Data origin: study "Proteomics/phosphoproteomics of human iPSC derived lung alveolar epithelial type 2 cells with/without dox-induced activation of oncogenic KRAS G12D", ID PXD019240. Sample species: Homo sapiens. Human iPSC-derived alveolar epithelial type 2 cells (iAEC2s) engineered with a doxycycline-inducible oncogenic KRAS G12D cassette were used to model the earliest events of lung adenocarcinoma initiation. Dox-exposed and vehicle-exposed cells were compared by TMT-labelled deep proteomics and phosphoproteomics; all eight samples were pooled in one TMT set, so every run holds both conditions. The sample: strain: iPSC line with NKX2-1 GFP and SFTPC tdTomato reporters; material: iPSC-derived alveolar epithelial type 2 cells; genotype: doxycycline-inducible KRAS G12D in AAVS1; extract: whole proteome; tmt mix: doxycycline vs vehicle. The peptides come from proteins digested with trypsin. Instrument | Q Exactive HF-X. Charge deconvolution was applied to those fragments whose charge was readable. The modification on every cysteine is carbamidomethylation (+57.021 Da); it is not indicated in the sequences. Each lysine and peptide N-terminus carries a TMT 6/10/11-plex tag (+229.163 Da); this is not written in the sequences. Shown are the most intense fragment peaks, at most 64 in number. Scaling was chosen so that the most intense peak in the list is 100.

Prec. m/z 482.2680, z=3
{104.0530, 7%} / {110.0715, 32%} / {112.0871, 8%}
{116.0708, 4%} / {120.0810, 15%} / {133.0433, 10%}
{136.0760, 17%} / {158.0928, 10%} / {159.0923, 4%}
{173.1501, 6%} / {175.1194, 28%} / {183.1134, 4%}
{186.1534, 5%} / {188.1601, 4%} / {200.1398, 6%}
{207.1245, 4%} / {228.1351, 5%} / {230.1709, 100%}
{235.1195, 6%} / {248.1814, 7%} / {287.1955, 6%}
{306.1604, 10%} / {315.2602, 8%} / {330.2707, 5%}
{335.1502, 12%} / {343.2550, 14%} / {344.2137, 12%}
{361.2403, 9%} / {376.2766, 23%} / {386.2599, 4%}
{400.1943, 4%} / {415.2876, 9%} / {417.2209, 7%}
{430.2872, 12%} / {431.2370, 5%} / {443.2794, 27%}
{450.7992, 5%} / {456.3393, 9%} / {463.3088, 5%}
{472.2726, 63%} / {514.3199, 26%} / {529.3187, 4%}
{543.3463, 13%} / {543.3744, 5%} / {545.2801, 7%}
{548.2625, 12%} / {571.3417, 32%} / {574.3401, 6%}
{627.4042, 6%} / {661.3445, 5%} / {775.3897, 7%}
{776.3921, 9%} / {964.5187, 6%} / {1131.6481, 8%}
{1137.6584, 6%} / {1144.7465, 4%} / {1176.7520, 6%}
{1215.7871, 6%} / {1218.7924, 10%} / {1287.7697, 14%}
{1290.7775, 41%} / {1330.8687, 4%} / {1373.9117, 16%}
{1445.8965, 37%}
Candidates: {"GGQVVNLMNQR": "99%"}
Modifications: only the fixed ones
Elemental formula: C57[13C]4H106N19[15N]O18S
Calculated monoisotopic mass: 1443.7819 Da
Intensity explained: 38%
Bonds covered: 9 of 10
From protein: AP2-associated protein kinase 1 (AAK1, Q2M2I8)
Protein's organism: Homo sapiens
Measured neutral mass: 1443.782 Da
Labelled peaks: 175.1194 is y1; 417.2209 is y3; 548.2625 is y4; 661.3445 is y5; 775.3897 is y6; 287.1955 is b1; 344.2137 is b2; 472.2726 is b3; 571.3417 is b4; 158.0928 is y1-NH3; 400.1943 is y3-NH3; 543.3463 is a4; 104.0530 is Imm-M; 112.0871 is Imm-R-NH3; 230.1709 is cleaved tag